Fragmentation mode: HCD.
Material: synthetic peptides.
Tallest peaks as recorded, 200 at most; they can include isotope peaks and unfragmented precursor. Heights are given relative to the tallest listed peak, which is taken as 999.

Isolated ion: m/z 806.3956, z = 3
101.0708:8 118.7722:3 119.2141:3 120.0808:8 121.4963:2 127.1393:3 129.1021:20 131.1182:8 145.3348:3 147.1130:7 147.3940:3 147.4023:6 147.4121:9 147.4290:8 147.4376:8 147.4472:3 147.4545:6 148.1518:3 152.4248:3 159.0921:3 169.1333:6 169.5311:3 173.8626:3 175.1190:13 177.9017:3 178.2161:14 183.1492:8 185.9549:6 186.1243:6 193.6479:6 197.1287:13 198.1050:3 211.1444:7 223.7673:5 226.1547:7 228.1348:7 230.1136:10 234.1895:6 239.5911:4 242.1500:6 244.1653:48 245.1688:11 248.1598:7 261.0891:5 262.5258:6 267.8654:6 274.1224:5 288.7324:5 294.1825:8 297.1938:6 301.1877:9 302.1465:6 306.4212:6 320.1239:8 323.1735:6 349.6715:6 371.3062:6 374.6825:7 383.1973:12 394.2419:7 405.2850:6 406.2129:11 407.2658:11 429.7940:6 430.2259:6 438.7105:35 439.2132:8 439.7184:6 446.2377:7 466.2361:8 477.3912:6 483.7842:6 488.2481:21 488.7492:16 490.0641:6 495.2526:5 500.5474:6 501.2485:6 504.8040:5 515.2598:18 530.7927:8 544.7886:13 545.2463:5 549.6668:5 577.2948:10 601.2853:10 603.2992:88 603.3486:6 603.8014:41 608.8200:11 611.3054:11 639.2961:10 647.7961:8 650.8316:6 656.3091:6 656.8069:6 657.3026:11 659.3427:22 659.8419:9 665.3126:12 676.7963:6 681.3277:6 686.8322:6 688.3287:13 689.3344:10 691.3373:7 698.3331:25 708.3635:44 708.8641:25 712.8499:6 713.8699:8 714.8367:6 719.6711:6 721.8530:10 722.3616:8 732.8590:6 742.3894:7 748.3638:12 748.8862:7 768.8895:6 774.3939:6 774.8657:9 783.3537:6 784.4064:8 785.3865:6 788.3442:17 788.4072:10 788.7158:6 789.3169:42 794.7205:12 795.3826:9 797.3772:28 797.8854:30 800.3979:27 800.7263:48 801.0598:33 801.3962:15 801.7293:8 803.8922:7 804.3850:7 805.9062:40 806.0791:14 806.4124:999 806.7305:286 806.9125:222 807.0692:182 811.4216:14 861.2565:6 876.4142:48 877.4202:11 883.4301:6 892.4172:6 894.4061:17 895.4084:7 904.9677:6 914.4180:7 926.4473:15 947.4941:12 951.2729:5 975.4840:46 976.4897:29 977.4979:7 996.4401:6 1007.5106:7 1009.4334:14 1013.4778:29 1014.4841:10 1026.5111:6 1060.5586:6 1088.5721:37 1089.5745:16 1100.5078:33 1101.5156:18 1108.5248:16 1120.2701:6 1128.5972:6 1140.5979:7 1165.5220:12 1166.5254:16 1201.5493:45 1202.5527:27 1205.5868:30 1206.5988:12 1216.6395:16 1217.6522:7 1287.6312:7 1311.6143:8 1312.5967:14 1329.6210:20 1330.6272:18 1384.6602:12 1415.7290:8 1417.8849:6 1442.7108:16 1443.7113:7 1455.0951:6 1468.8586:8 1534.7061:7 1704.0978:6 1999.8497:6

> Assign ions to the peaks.
y(1) +R	175.1190
y(5)	611.3054
y(6) +S	698.3331
y(6) 2+	349.6715
y(7) +L	811.4216
y(7) 2+	406.2129
y(8) +D	926.4473
y(9) +S	1013.4778
y(10) +S	1100.5078
y(11) +T	1201.5493
y(11) 2+	601.2853
y(12) +Q	1329.6210
y(12) 2+	665.3126
y(13) +L	1442.7108
y(13) 2+	721.8530
b(3) +RC[Carbamidomethyl]L	430.2259
b(4) +F	577.2948
b(6) +GN	748.3638
b(6) 2+	374.6825
b(7) +Q	876.4142
b(7) 2+	438.7105
b(8) +V	975.4840
b(8) 2+	488.2481
b(9) +L	1088.5721
b(9) 2+	544.7886
b(10) +Q	1216.6395
b(10) 2+	608.8200
b(11) 2+ +T	659.3427
b(14) 2+ +SSD	803.8922
y(9)-NH3	996.4401
y(12)-H2O	1311.6143
y(12)-NH3	1312.5967
y(12)-H2O 2+	656.3091
y(12)-NH3 2+	656.8069
y(13)-H2O 2+	712.8499
y(16)-H2O 2+	883.4301
b(11)-NH3 2+	650.8316
b(14)-NH3 2+	795.3826
a(8)	947.4941
prec-H2O 3+	800.3979
prec-NH3 3+	800.7263
internal QV	228.1348
internal QT	230.1136
internal LQ	242.1500
internal C[Carbamidomethyl]L	274.1224
Q immonium	101.0708
F immonium	120.0808
b(7) 2+ 13C	439.2132
b(7) 2+ 13C2	439.7184
b(8) 2+ 13C	488.7492
b(11) 2+ 13C	659.8419
prec-NH3 3+ 13C	801.0598
prec-NH3 3+ 13C2	801.3962
prec-NH3 3+ 13C3	801.7293
b(7) 13C	877.4202
b(8) 13C	976.4897
b(8) 13C2	977.4979
y(9) 13C	1014.4841
b(9) 13C	1089.5745
y(10) 13C	1101.5156
y(11) 13C	1202.5527
b(10) 13C	1217.6522
y(12) 13C	1330.6272
y(13) 13C	1443.7113

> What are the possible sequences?
1. RC[Carbamidomethyl]LFGNQVLQTSSDLSNANHR (confidence 99%)

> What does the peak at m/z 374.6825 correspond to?
m/z 374.6825 is identified as b(6) 2+, representing the first 6 residues (RCLFGN), charge 2+.

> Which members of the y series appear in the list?
y1, y5, y6, y7, y8, y9, y10, y11, y12 and y13.

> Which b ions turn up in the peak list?
b3, b4, b6, b7, b8, b9, b10, b11 and b14.

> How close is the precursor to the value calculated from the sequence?
The error is -0.7 ppm relative to the theoretical m/z of 806.3961.